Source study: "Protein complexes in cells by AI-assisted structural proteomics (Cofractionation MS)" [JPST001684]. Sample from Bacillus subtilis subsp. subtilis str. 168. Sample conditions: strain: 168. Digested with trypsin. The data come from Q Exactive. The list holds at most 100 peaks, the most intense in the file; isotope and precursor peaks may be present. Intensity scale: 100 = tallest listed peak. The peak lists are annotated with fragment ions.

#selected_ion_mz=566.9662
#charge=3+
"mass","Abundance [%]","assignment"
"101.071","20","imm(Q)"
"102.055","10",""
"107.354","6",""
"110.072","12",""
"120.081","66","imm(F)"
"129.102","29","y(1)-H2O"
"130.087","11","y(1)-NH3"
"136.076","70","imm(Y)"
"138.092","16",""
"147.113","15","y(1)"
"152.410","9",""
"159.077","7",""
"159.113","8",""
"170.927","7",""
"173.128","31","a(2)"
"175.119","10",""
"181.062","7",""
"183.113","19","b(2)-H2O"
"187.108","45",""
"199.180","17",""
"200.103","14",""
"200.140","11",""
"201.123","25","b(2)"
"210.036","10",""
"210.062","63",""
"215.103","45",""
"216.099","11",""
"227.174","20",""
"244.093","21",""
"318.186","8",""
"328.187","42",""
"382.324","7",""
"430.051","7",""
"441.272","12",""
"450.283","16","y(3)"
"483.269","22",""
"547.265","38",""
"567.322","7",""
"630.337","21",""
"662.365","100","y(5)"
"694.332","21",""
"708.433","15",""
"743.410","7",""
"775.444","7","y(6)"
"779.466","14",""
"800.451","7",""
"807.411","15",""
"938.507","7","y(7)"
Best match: LSAQVDFYIPDRFK (prob. 90%)
Modifications: none | Share of listed intensity explained: 41% | Bond coverage: 6 of 13 | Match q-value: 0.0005 | Measured neutral mass: 1697.877 Da | Residues the ladder does not order: L1-S2, A3-F7, P10-D11, R12-F13